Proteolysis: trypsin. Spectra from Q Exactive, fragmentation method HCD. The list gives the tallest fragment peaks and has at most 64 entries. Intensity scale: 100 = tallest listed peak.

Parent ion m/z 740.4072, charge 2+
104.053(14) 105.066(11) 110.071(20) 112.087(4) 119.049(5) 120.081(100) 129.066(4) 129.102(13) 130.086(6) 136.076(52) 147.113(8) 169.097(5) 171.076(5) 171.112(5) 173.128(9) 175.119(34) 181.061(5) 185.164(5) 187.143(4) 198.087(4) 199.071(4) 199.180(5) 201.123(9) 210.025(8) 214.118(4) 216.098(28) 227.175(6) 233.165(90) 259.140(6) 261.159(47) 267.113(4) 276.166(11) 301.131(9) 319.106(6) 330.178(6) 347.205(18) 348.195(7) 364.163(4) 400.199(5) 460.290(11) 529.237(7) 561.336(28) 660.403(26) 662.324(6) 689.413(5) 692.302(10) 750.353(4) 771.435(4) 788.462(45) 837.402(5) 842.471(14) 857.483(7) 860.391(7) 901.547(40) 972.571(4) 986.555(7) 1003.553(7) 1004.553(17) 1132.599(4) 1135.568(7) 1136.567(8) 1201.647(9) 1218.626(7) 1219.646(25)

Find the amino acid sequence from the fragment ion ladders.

The precursor sits at m/z 740.4072 with charge 2+, so the neutral mass is 1478.800 Da.

The y series is read from the C-terminus and starts from water plus a proton (19.018):
y1 175.119: +156.101 = R
y2 276.166: +101.047 = T
y3 347.205: +71.039 = A
y4 460.290: +113.085 = L/I
y5 561.336: +101.046 = T
y6 660.403: +99.067 = V
y7 788.462: +128.059 = Q
y8 901.547: +113.085 = L/I
y9 1004.553: +103.006 = C
y11 1219.646: +215.093 = a gap, perhaps N + T, or Q + S
Delta (MH+ - last y): 260.16 = a gap, perhaps F + L/I

b ladder as read from the N-terminus, with a proton (1.007) as the base:
b2 261.159: +260.152 = a gap, perhaps F + L/I
b3 348.195: +87.036 = S

Joining the ladders at b 348.195 and y 1004.553: 128.07 = Q

That gives <gap 260.152>SQCLQVTLATR; these steps do not settle the rest. Mass does not tell L from I, so L stands for either.

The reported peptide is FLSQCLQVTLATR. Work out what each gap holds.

The gap of 260.152 is FL, calculated 260.152.
Peptide mass: 1478.792 Da (calculated).

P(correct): 99%
Assigned peaks: 175.119 y1, 276.166 y2, 347.205 y3, 460.290 y4, 561.336 y5, 660.403 y6, 788.462 y7, 901.547 y8, 1004.553 y9, 1219.646 y11, 261.159 b2, 348.195 b3, 259.140 y2-NH3, 771.435 y7-NH3, 986.555 y9-H2O, 1201.647 y11-H2O, 330.178 b3-H2O, 233.165 a2, 173.128 LS-CO internal, 198.087 SQ-H2O internal, 201.123 LS internal, 216.098 SQ internal, 319.106 SQC internal, 112.087 immonium R-NH3, 120.081 immonium F